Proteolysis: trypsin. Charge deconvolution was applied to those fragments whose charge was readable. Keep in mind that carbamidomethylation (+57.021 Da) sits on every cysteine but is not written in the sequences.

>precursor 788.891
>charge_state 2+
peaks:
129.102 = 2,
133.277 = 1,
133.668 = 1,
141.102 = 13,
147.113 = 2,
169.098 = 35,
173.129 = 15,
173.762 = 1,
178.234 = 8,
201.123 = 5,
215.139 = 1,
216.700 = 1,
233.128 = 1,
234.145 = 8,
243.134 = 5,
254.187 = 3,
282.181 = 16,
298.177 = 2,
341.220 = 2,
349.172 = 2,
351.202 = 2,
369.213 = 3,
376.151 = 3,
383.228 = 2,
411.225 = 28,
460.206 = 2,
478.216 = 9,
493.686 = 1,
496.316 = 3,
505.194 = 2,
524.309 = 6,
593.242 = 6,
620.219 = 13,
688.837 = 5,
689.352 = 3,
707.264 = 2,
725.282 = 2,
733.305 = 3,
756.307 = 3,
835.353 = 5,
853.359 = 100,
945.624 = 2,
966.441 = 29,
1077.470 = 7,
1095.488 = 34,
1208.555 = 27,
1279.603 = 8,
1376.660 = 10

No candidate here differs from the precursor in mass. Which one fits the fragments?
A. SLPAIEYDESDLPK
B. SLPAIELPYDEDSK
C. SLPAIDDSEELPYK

The answer is SLPAIELPYDEDSK, option B. Matches among the b and y ions: 10 for A, 16 for B and 9 for C.

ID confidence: firm
Matched peaks:
853.359  y7
169.098  internal PA
1095.488  y9
966.441  y8
411.225  internal PAIE
1208.555  y10
282.181  internal LPA
173.129  a2
620.219  internal PYDED
141.102  internal PA-CO
1376.660  y12
478.216  y4
234.145  y2
1279.603  y11
1077.470  y9-H2O
593.242  y5
524.309  internal PAIEL
688.837  y12^2
835.353  y7-H2O
201.123  b2
243.134  internal IE
369.213  b4
376.151  internal PYD
756.307  y6
298.177  b3
129.102  y1-H2O
349.172  y3
505.194  internal PYDE
351.202  b4-H2O
460.206  y4-H2O
147.113  y1
341.220  a4
215.139  internal IE-CO